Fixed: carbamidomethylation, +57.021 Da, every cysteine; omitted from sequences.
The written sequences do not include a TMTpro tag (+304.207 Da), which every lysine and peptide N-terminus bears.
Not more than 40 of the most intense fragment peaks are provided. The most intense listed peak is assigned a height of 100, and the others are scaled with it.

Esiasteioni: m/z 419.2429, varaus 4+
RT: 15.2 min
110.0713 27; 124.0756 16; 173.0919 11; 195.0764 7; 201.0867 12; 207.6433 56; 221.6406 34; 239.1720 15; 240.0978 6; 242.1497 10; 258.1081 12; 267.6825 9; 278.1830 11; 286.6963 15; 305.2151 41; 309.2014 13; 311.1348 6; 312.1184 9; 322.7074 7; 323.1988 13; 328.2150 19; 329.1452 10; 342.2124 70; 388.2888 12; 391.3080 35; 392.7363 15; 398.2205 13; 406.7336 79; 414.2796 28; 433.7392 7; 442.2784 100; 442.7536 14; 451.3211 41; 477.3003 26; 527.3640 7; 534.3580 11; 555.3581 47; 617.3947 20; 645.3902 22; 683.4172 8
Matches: {"HLQEAEQT[Dehydrated]K": "90%"}
Chemical formula: C61[13C]14H122N16[15N]4O22 | Theoretical neutral mass: 1672.9394 Da | Matched intensity: 70% | Bond coverage: 6 of 8 | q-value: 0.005 | Protein match: Importin-9 (IPO9, Q96P70) | Order not fixed by the main ion series: A5-Q7
Assignments: [(110.0713, "immonium H"), (173.0919, "internal EA-28"), (201.0867, "internal EA"), (221.6406, "b1^2+"), (240.0978, "internal QE-18"), (242.1497, "internal LQ"), (258.1081, "internal QE"), (267.6825, "y2^2+"), (278.1830, "b2^2+"), (305.2151, "intact tag"), (311.1348, "internal QEA-18"), (322.7074, "y3-18^2+"), (323.1988, "y3-17^2+"), (329.1452, "internal QEA"), (342.2124, "b3^2+"), (398.2205, "b4-17^2+"), (406.7336, "b4^2+"), (414.2796, "a1"), (433.7392, "b5-17^2+"), (442.2784, "b1"), (451.3211, "y1"), (527.3640, "a2"), (534.3580, "y2"), (555.3581, "b2"), (645.3902, "y3-17"), (683.4172, "b3")]

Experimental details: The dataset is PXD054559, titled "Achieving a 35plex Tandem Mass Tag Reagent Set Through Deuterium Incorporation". Sample source (organism): Homo sapiens. Cell lysis in 8 M urea/EPPS, reduction (TCEP), alkylation (iodoacetamide), chloroform-methanol precipitation, Lys-C/trypsin digestion, TMTpro/TMTproD labelling with bridge channel, pooling, Sep-Pak desalting; Orbitrap Exploris 480 / Eclipse LC-MS/MS. Experimental condition: material: cells. The peptides come from proteins digested with trypsin. The peptide ions were fragmented by HCD.